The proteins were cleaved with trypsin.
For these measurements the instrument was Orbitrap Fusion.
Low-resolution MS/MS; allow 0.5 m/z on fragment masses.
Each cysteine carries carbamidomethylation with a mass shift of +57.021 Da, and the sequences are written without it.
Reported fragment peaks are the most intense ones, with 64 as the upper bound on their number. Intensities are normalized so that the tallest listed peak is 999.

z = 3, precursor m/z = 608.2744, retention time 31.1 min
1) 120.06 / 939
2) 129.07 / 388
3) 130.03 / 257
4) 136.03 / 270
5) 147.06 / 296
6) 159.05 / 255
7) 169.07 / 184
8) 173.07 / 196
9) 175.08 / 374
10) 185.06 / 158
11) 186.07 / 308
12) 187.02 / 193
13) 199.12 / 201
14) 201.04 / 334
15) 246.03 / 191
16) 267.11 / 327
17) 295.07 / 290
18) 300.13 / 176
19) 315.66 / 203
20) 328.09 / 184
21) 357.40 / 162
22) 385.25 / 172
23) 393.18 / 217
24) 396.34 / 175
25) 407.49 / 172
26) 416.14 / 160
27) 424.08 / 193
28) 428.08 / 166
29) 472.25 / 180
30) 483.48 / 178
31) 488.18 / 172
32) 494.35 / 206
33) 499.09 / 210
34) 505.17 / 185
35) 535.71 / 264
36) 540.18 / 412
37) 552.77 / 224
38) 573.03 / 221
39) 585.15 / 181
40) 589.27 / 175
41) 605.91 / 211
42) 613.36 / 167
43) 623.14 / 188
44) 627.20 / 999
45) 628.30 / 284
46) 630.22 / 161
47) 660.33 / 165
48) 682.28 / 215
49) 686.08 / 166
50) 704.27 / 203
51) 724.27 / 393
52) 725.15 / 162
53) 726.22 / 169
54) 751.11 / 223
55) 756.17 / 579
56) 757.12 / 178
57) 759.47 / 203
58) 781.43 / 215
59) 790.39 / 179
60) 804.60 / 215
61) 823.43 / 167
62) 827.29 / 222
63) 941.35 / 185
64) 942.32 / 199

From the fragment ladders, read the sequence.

The precursor at m/z 608.2744 with charge 3+ has a neutral mass of 1821.801 Da.

y series (read from the C-terminus; start 19.018, water plus a proton):
y1 175.08: +156.06 = R
y2 246.03: +70.95 = A
y3 393.18: +147.15 = F
y4 540.18: +147.00 = F
y5 627.20: +87.02 = S
y6 756.17: +128.97 = E
y7 827.29: +71.12 = A
y8 941.35: +114.06 = N
From the last y ion up to MH+: 881.46 = unidentified residues

b series read N-terminus first; origin at a proton (1.007):
b2 295.07: +294.06 = a gap consistent with F + F, or F + M(+15.99), or M + Y, or M(+15.99) + M(+15.99)
b3 424.08: +129.01 = E

b 424.08 plus y 941.35 differs from the neutral mass plus two protons by 458.39 = unidentified residues

That gives <gap 294.06>E<gap 458.39>NAESFFAR; these steps do not settle the rest.

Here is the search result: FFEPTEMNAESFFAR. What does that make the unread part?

- FF: calculated 294.137, observed 294.06
- PTEM: calculated 458.184, observed 458.39
Total: 1821.803 Da calculated, 1821.801 Da from the precursor.

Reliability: 99%
Annotation:
ion	m/z
y5+	627.20
imm(F)	120.06
y6+	756.17
y4+	540.18
y1+	175.08
a2+	267.11
b2+	295.07
y5+ 13C	628.30
y7+	827.29
y3+	393.18
b8++	499.09
b3+	424.08
y2+	246.03
y8+	941.35
y6+ 13C	757.12